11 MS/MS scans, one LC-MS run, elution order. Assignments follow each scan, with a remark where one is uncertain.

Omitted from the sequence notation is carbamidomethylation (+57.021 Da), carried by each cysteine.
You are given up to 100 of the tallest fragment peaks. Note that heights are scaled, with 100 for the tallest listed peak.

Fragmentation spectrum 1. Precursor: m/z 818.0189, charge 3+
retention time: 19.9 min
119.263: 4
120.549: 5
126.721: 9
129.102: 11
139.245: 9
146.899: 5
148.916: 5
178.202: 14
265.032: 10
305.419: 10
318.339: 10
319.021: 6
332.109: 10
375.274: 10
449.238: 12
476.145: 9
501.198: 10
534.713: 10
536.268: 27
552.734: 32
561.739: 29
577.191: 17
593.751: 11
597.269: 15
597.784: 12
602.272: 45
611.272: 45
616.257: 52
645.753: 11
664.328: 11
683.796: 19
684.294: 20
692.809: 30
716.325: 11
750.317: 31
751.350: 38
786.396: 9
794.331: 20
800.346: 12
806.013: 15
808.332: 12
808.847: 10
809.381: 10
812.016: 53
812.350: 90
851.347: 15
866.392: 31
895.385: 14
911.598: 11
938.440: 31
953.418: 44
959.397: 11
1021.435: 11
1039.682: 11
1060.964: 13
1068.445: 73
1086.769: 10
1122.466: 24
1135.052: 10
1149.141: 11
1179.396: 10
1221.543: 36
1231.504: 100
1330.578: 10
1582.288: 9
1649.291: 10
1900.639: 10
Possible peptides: {"SDENMSKTQTVYDSDSQSGSSAK": "99%"}
What each peak is: {"y1-H2O": 129.10, "b3": 332.11, "y5": 449.24, "y6": 536.27, "b10-H2O++": 552.73, "b10++": 561.74, "b5": 577.19, "b11-H2O++": 602.27, "b11++": 611.27, "y12++": 616.26, "y7": 664.33, "b12-H2O++": 683.80, "b12-NH3++": 684.29, "b12++": 692.81, "y14++": 716.33, "b13++": 750.32, "y8": 751.35, "prec-H2O+++": 812.02, "prec-NH3+++": 812.35, "b15++": 851.35, "y9": 866.39, "y18++": 938.44, "y10": 953.42, "b9": 1021.44, "y20++": 1060.96, "y11": 1068.45, "b10": 1122.47, "b11": 1221.54, "y12": 1231.50, "y13": 1330.58}

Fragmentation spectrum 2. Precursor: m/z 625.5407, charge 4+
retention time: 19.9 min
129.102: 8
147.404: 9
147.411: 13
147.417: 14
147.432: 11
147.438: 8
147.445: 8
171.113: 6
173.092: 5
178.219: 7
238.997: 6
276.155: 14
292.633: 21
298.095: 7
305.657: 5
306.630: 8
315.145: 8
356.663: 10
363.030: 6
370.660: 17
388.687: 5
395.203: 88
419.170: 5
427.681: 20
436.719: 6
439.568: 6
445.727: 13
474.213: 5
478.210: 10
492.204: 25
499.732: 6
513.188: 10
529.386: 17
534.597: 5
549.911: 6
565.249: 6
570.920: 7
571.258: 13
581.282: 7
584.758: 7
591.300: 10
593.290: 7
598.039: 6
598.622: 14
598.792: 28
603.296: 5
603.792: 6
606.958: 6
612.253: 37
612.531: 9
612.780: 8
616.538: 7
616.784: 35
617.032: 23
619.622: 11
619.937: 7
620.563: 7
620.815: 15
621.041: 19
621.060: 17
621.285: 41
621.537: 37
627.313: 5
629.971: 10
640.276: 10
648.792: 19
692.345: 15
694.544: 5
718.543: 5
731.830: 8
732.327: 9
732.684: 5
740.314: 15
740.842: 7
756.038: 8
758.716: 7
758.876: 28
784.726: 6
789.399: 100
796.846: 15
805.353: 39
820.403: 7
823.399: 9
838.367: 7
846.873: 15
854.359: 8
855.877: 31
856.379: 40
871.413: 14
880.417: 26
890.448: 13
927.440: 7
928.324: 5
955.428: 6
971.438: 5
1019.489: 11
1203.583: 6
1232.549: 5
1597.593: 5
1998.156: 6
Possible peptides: {"CHGTGVQNEGKQPSETPTLSDEK": "99%"}
What each peak is: {"y1-H2O": 129.10, "y2": 276.16, "b2": 298.10, "b6++": 306.63, "b7++": 370.66, "y7++": 395.20, "b8-NH3++": 419.17, "b8++": 427.68, "y8-H2O++": 436.72, "y8++": 445.73, "y4": 478.21, "b9++": 492.20, "b5": 513.19, "b16+++": 570.92, "b16+++ M+1": 571.26, "b11++": 584.76, "y5": 591.30, "y11-H2O++": 593.29, "b6": 612.25, "prec-H2O++++": 621.04, "prec-NH3++++": 621.29, "prec-NH3++++ M+1": 621.54, "y17+++": 629.97, "b12-NH3++": 640.28, "b12++": 648.79, "y6": 692.35, "b14-H2O++": 731.83, "b14-NH3++": 732.33, "b7": 740.31, "b14++": 740.84, "y14++": 758.88, "y7": 789.40, "b15-NH3++": 796.85, "b15++": 805.35, "y15++": 823.40, "b16-H2O++": 846.87, "b8": 854.36, "b16++": 855.88, "b16++ M+1": 856.38, "y16-H2O++": 871.41, "y16++": 880.42, "y8": 890.45, "y9": 1019.49, "y11": 1203.58}

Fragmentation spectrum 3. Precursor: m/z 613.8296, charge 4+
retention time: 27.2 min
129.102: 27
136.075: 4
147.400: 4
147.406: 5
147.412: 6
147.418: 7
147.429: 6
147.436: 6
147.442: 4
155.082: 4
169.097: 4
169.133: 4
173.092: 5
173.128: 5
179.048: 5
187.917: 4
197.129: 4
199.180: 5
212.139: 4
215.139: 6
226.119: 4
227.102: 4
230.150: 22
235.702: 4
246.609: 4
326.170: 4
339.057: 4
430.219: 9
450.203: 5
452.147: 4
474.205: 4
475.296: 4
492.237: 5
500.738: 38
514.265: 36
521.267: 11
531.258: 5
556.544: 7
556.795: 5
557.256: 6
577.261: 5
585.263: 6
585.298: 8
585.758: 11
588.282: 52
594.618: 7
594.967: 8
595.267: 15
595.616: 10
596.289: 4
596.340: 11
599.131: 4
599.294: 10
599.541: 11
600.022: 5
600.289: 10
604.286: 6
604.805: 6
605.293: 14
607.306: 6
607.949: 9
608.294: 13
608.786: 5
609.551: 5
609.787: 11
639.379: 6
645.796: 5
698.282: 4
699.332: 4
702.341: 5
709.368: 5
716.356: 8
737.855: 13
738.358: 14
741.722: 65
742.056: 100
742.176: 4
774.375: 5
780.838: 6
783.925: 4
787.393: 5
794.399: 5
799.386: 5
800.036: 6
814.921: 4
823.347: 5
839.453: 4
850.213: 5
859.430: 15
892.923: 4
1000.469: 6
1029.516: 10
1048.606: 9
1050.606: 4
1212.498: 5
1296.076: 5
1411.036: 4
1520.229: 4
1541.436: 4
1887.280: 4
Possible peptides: {"TKPPKAELIAIDPHAAHGSEVDR": "90%"}
What each peak is: {"b2-H2O": 212.14, "b2": 230.15, "internal IDP": 326.17, "y14+++": 492.24, "y21++++": 556.54, "y21++++ M+1": 556.80, "y11++": 588.28, "y5": 605.29, "b12++": 639.38, "y12++": 645.80, "y13++": 702.34, "y20+++": 709.37, "y14++": 737.86, "y14++ M+1": 738.36, "y21+++": 741.72, "y21+++ M+1": 742.06, "y15++": 794.40}

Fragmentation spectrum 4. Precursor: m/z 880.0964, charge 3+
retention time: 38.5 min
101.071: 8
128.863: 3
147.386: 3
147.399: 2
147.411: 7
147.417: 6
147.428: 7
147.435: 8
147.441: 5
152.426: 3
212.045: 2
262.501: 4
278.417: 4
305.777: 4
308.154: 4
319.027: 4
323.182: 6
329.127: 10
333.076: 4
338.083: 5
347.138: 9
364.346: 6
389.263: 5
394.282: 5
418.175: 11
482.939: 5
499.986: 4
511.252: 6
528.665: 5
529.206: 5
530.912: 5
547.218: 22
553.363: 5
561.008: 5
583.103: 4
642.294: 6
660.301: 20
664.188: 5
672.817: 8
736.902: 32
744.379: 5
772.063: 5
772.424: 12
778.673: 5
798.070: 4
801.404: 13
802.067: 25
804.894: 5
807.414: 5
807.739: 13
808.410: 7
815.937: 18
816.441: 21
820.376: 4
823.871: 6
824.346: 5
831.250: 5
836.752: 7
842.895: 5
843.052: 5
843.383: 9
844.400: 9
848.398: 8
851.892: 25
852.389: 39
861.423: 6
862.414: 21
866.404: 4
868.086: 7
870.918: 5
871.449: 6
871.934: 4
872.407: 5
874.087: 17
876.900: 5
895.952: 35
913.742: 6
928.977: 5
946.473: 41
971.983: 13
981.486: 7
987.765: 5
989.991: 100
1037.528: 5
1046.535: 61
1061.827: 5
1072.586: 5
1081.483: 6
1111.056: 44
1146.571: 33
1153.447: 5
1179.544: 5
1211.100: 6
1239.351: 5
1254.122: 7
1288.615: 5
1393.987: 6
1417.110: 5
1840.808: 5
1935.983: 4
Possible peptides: {"MSQAELSTCSAPQTQRIFQEAVR": "90%"}
What each peak is: {"Imm-Q": 101.07, "b3-H2O": 329.13, "b3": 347.14, "b4": 418.18, "b5-H2O": 529.21, "b5": 547.22, "b6-H2O": 642.29, "b6": 660.30, "y12++": 736.90, "y13++": 772.42, "y14++": 815.94, "y14++ M+1": 816.44, "prec-H2O+++": 874.09, "y15++": 895.95, "y16++": 946.47, "y17-NH3++": 981.49, "y17++": 989.99, "y18-H2O++": 1037.53, "y18++": 1046.54, "y19++": 1111.06, "y20++": 1146.57, "y22++": 1254.12}

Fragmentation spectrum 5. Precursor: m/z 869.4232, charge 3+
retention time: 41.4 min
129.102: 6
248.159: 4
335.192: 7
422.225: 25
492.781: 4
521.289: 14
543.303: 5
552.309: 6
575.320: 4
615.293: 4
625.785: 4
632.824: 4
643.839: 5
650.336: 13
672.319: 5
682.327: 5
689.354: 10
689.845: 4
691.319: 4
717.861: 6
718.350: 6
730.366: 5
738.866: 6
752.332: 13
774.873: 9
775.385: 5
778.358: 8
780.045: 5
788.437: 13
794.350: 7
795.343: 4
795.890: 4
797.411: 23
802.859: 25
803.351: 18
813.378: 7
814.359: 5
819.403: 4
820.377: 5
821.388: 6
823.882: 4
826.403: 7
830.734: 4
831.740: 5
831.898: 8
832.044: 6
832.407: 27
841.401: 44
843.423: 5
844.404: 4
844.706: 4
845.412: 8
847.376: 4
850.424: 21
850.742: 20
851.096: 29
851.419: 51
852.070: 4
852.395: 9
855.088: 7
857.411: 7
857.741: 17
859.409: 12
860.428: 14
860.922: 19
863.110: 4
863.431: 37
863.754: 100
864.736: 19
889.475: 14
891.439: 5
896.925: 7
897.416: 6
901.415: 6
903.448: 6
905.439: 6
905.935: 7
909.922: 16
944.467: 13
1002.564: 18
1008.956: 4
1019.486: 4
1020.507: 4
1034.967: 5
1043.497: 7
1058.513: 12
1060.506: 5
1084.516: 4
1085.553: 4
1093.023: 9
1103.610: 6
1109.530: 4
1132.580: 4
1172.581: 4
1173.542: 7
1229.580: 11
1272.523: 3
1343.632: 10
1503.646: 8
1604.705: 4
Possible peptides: {"IFKGENVTLTCNGNNFFEVSSTK": "99%"}
What each peak is: {"y1-H2O": 129.10, "y2": 248.16, "y3": 335.19, "y4": 422.23, "b9-H2O++": 492.78, "y5": 521.29, "b10-H2O++": 543.30, "b10++": 552.31, "b5": 575.32, "y11++": 615.29, "y6": 650.34, "y12++": 672.32, "b6": 689.35, "b13++": 717.86, "y13++": 752.33, "b14++": 774.87, "b7": 788.44, "y14-NH3++": 794.35, "y7": 797.41, "y14++": 802.86, "b15++": 831.90, "y15++": 859.41, "prec-H2O+++": 863.43, "prec-NH3+++": 863.75, "b8": 889.48, "b16-NH3++": 896.93, "y16-NH3++": 901.42, "b16++": 905.44, "b16++ M+1": 905.94, "y16++": 909.92, "y8": 944.47, "b9": 1002.56, "b18-NH3++": 1034.97, "b18++": 1043.50, "y9": 1058.51, "b19-NH3++": 1084.52, "b19++": 1093.02, "b10": 1103.61, "y10": 1172.58, "y21++": 1173.54, "y11": 1229.58, "y12": 1343.63, "y13": 1503.65, "y14": 1604.71}

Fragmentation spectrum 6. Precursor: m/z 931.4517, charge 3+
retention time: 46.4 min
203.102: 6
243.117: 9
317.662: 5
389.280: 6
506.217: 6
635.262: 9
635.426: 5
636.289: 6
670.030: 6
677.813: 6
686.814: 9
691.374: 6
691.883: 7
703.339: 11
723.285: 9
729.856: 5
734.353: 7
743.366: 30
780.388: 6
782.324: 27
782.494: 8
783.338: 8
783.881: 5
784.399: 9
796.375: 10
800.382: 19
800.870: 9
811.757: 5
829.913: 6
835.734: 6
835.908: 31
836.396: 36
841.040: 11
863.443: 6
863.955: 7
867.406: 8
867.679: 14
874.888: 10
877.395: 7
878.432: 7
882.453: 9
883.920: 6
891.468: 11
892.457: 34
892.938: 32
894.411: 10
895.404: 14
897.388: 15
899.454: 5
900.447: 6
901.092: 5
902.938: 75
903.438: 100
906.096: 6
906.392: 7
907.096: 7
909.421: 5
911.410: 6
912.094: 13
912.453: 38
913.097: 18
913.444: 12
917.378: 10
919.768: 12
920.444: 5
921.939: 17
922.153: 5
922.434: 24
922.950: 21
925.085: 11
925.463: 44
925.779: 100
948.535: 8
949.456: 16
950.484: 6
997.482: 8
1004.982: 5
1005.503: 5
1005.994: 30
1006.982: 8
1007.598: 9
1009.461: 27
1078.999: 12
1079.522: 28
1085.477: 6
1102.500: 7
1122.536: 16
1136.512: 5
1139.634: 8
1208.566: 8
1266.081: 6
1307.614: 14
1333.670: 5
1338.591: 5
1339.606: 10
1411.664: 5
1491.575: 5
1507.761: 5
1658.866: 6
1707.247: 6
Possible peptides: {"TWHKITDTCQTLNALNIFEEDSR": "99%"}
What each peak is: {"y4": 506.22, "y5": 635.26, "b10++": 636.29, "b11-H2O++": 677.81, "b11++": 686.81, "b12-H2O++": 734.35, "b12++": 743.37, "y6": 782.32, "b13++": 800.38, "y21+++": 835.73, "b14++": 835.91, "y7-H2O": 877.40, "b7": 882.45, "b15-NH3++": 883.92, "b15++": 892.46, "y7": 895.40, "prec-H2O+++": 925.46, "prec-NH3+++": 925.78, "b16++": 949.46, "b17-NH3++": 997.48, "b17++": 1005.99, "y8": 1009.46, "b18++": 1079.52, "y9": 1122.54, "b20++": 1208.57, "b21++": 1266.08, "y11": 1307.61}

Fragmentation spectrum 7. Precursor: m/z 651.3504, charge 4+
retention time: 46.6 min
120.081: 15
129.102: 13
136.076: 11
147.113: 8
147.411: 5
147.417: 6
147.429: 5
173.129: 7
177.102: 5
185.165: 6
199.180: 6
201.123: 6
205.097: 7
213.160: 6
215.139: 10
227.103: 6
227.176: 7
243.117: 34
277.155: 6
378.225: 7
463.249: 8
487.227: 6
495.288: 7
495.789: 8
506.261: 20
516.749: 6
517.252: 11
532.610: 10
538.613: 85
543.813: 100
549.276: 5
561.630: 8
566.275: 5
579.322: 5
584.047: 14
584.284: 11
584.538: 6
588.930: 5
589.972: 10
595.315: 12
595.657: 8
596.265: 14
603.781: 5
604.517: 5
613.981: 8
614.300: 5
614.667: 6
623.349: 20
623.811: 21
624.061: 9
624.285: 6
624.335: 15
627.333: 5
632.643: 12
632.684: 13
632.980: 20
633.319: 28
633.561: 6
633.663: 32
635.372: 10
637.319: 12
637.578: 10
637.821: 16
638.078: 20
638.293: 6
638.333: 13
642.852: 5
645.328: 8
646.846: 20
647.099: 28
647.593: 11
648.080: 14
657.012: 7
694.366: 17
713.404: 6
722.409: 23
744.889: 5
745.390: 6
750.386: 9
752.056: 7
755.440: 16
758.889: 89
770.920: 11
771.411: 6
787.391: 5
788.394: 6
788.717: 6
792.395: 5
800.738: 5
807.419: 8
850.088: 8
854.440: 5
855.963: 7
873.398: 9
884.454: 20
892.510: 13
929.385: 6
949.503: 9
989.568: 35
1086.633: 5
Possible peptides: {"RQALMLLHGHTEEPPGLSLDFLK": "90%"}
What each peak is: {"Imm-F": 120.08, "y1-H2O": 129.10, "y1": 147.11, "internal LS-CO": 173.13, "internal LL-CO": 199.18, "internal LS": 201.12, "internal EP": 227.10, "internal LL": 227.18, "b12+++": 463.25, "y9++": 495.29, "y9++ M+1": 495.79, "b13+++": 506.26, "b14+++": 538.61, "y10++": 543.81, "b10++": 579.32, "b16+++": 589.97, "y5": 635.37, "prec-H2O++++": 646.85, "prec-NH3++++": 647.10, "b12++": 694.37, "y6": 722.41, "b13++": 758.89, "b14++": 807.42, "b16++": 884.45, "y8": 892.51, "y9": 989.57, "y10": 1086.63}

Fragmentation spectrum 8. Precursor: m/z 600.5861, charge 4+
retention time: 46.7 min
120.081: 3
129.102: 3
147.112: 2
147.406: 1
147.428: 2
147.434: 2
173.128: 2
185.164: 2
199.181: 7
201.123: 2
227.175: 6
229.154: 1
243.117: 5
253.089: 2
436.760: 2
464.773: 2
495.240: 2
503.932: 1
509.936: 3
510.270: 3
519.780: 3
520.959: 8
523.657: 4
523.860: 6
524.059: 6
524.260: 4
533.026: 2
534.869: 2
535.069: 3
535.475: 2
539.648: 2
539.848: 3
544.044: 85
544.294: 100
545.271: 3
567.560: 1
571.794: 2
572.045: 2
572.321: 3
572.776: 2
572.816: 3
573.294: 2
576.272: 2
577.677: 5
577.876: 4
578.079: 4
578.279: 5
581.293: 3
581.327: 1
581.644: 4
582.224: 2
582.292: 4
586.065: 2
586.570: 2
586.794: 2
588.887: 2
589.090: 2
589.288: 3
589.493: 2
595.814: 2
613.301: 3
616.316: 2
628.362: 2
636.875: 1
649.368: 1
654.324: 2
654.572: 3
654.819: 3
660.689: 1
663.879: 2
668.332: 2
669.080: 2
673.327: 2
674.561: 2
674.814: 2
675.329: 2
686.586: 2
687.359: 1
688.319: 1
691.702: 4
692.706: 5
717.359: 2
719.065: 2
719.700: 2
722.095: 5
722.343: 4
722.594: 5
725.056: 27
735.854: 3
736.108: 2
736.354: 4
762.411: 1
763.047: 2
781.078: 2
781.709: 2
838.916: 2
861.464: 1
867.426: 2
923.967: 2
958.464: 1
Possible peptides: {"LLPPAAFEPHAALLGRAEDALAR": "60%"}
What each peak is: {"Imm-F": 120.08, "a2": 199.18, "b2": 227.18, "y20++++": 519.78, "y15+++": 520.96, "y21++++": 544.04, "y21++++ M+1": 544.29, "b11++": 572.82, "y12++": 628.36, "y13++": 663.88, "y20+++": 692.71, "y21+++": 725.06}

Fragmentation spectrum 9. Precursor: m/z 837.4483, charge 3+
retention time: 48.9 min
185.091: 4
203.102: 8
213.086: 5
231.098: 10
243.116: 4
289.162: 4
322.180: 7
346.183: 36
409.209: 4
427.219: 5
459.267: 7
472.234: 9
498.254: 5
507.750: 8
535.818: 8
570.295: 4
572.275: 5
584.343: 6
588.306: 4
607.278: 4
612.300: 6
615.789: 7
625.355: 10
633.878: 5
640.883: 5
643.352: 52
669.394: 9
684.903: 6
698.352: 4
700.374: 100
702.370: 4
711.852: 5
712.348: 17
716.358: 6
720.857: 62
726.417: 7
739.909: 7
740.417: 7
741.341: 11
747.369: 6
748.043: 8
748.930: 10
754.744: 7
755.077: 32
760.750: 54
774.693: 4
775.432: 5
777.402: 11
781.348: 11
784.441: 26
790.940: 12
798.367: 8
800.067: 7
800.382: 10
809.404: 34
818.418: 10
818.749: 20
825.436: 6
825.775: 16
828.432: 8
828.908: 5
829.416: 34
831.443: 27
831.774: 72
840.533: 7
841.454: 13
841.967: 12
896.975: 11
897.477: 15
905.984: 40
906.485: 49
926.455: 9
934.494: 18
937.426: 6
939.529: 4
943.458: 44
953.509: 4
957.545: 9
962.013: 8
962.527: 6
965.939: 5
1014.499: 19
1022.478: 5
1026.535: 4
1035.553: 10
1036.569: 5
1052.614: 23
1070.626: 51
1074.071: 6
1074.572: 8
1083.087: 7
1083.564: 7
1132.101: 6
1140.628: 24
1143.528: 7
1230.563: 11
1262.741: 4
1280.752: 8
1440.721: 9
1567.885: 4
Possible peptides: {"ETPLFQKILPLSEANEGPSLGNR": "99%"}
What each peak is: {"internal PS": 185.09, "a2": 203.10, "b2-H2O": 213.09, "b2": 231.10, "y2": 289.16, "y6++": 322.18, "y3": 346.18, "internal PLSE": 427.22, "y4": 459.27, "y9++": 472.23, "internal PLSEA": 498.25, "y10++": 507.75, "b9++": 535.82, "b5-H2O": 570.30, "y11++": 572.28, "b10++": 584.34, "b5": 588.31, "y12-NH3++": 607.28, "internal PLSEAN": 612.30, "y12++": 615.79, "b11++": 640.88, "y6": 643.35, "b6-H2O": 698.35, "y7": 700.37, "y14-H2O++": 711.85, "y14-NH3++": 712.35, "b6": 716.36, "y14++": 720.86, "b13-H2O++": 739.91, "b13-NH3++": 740.42, "b13++": 748.93, "y21+++": 760.75, "b14-H2O++": 775.43, "y15++": 777.40, "b14++": 784.44, "y16-NH3++": 825.44, "y8": 829.42, "prec-H2O+++": 831.44, "prec-NH3+++": 831.77, "b15++": 841.45, "b16-H2O++": 896.98, "b16-NH3++": 897.48, "b16++": 905.98, "b16++ M+1": 906.49, "b17++": 934.49, "b8-H2O": 939.53, "y9": 943.46, "y18-NH3++": 953.51, "b8": 957.55, "y18++": 962.01, "y10": 1014.50, "b19++": 1026.54, "y19++": 1035.55, "b9-H2O": 1052.61, "b9": 1070.63, "b20-H2O++": 1074.07, "b20-NH3++": 1074.57, "b20++": 1083.09, "y21-NH3++": 1132.10, "y21++": 1140.63, "y11": 1143.53, "y12": 1230.56, "b11-H2O": 1262.74, "b11": 1280.75, "y14": 1440.72, "b14": 1567.89}

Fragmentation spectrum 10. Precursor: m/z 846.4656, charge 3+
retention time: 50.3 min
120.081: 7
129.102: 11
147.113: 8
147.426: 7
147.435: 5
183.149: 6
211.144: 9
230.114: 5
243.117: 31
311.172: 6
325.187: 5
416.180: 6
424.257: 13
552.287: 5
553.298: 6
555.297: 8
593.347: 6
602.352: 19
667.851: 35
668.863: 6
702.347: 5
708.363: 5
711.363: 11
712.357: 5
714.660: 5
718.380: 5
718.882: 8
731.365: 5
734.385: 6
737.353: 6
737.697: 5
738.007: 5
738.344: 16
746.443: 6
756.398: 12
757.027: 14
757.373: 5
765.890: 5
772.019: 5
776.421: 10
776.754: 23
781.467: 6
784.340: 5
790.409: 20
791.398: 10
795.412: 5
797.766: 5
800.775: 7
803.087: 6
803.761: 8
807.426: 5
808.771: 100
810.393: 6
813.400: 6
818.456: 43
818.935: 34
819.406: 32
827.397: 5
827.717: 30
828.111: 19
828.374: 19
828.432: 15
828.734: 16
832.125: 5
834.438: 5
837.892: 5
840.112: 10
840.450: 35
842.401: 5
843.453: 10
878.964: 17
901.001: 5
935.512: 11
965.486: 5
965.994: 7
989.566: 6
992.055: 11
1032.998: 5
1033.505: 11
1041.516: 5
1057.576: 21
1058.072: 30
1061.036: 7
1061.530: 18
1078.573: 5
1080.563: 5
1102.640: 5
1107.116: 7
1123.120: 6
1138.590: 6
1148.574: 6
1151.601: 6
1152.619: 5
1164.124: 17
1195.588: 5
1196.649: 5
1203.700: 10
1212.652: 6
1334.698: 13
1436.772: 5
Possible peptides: {"IPNVMLLAHLTPGAQKDTETLFK": "99%"}
What each peak is: {"Imm-F": 120.08, "y1-H2O": 129.10, "y1": 147.11, "a2": 183.15, "b2": 211.14, "internal PNV": 311.17, "b3": 325.19, "b4": 424.26, "b5": 555.30, "b11-H2O++": 593.35, "b11++": 602.35, "y12++": 667.85, "y13++": 718.38, "y13++ M+1": 718.88, "y21+++": 776.42, "y21+++ M+1": 776.75, "b7": 781.47, "y22+++": 808.77, "y15-H2O++": 834.44, "prec-H2O+++": 840.45, "y15++": 843.45, "y16++": 878.96, "y17++": 935.51, "b9": 989.57, "y18++": 992.06, "y19++": 1057.58, "y19++ M+1": 1058.07, "b10": 1102.64, "y20++": 1107.12, "y21++": 1164.12, "b11": 1203.70, "y22++": 1212.65, "y12": 1334.70}

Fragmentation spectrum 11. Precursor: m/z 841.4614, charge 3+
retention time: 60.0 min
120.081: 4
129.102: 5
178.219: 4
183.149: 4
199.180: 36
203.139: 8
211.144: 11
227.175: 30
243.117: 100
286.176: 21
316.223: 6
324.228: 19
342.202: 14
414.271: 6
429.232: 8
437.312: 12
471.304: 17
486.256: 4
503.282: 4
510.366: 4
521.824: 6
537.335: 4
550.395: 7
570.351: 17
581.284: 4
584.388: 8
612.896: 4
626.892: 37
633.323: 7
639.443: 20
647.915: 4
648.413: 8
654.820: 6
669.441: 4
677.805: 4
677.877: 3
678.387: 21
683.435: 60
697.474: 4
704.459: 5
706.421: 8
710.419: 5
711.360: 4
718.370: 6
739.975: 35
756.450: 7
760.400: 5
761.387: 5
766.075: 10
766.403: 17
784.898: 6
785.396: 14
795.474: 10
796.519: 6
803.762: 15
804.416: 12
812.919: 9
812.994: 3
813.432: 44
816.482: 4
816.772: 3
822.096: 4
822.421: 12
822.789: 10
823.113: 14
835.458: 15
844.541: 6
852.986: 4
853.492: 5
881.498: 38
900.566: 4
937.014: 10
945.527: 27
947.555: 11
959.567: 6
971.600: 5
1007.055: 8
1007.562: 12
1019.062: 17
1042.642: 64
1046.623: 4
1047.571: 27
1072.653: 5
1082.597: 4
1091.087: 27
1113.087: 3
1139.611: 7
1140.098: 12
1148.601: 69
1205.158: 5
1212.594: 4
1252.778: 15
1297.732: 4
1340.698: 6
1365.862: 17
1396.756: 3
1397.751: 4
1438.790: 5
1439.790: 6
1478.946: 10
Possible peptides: {"LLDSGFQGDGLSFLLDFLIPAKR": "99%"}
What each peak is: {"Imm-F": 120.08, "a2": 199.18, "b2": 227.18, "internal LIP": 324.23, "b3": 342.20, "b4": 429.23, "y4": 471.30, "b5": 486.26, "y5": 584.39, "b6": 633.32, "y6": 697.47, "y12++": 710.42, "b7": 761.39, "y21+++": 766.08, "y21+++ M+1": 766.40, "y14++": 795.47, "y22+++": 803.76, "prec-H2O+++": 835.46, "y7": 844.54, "y15++": 852.99, "y15++ M+1": 853.49, "y16++": 881.50, "y17-NH3++": 937.01, "y17++": 945.53, "y8": 959.57, "y18++": 1019.06, "y19++": 1047.57, "y9": 1072.65, "y20++": 1091.09, "y21-NH3++": 1140.10, "y21++": 1148.60}

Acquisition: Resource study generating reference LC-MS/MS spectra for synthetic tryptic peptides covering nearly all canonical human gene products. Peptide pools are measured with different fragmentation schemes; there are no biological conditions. The sample: run type: standard. MS/MS fragmentation: HCD. Material: synthetic peptides.